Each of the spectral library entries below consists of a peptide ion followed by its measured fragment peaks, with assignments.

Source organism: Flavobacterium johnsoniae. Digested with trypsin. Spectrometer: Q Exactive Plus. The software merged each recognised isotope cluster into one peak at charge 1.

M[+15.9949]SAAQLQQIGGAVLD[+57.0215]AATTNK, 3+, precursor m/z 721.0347
- 157.097 ... 10
- 163.071 ... 6
- 175.119 ... 15
- 183.149 ... 13
- 185.165 ... 80
- 187.144 ... 16
- 187.878 ... 7
- 199.181 ... 25
- 211.145 ... 15
- 212.103 ... 9
- 213.160 ... 37
- 215.140 ... 11
- 216.097 ... 10
- 219.149 ... 10
- 239.114 ... 11
- 252.135 ... 8
- 257.124 ... 30
- 309.650 ... 9
- 364.726 ... 8
- 370.207 ... 23 [QLQ internal]
- 371.021 ... 7
- 373.677 ... 18
- 377.147 ... 12 [b4]
- 393.224 ... 18
- 395.225 ... 8
- 437.705 ... 12
- 463.248 ... 19 [y4]
- 495.771 ... 18
- 499.212 ... 11
- 505.208 ... 20 [b5]
- 506.302 ... 9
- 515.270 ... 9
- 534.270 ... 26
- 563.200 ... 9
- 591.295 ... 8
- 597.286 ... 8
- 605.326 ... 10 [y6]
- 618.291 ... 17 [b6]
- 621.335 ... 9
- 624.311 ... 9
- 681.332 ... 73
- 746.354 ... 16 [b7]
- 777.371 ... 53 [y7]
- 780.400 ... 70
- 811.403 ... 22
- 858.420 ... 9
- 873.429 ... 9 [y8-NH3]
- 874.404 ... 20 [b8]
- 875.427 ... 13
- 890.456 ... 74 [y8]
- 898.440 ... 11
- 915.436 ... 15
- 933.522 ... 11
- 972.493 ... 11 [y9-NH3]
- 989.526 ... 41 [y9]
- 990.525 ... 76
- 1012.495 ... 23
- 1114.542 ... 10
- 1126.526 ... 10
- 1127.504 ... 14
- 1174.605 ... 100 [y12]
- 1227.570 ... 41
- 1228.561 ... 90
- 1689.519 ... 11
Reliability: 90%